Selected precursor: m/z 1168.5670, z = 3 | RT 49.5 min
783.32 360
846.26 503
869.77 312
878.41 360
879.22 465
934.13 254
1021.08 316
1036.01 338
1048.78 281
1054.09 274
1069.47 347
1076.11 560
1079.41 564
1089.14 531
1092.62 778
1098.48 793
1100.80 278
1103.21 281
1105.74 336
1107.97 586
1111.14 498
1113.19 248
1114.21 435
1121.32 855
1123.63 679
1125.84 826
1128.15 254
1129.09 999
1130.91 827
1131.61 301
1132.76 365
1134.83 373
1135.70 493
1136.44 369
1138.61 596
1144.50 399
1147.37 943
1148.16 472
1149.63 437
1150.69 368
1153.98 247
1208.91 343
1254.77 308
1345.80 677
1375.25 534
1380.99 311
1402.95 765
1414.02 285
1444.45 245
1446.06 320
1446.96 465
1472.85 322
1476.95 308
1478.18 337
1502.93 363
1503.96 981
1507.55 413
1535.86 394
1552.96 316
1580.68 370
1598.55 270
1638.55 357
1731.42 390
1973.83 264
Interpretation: IPSTVDSNYQQSSVNQPVNAM(+15.99)SSQAANARPTPK (confidence 90%)
Mass error: +1.3 ppm; Observed mass: 3502.679 Da; Order taken from the database: I1-T4, D6-S7, Y9-Q11, V14-Q16, P17-A26, N27-P30, T31-K33
Peak identities: 783.32 -> y7; 878.41 -> y17^2; 1036.01 -> y29^3; 1048.78 -> y20^2; 1092.62 -> y21^2; 1136.44 -> y22^2; 1345.80 -> y25^2; 1402.95 -> y26^2; 1503.96 -> y28^2; 1580.68 -> b30^2

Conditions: Digestion: trypsin. Which fragmentation method? CID. Low-resolution MS/MS; allow 0.5 m/z on fragment masses.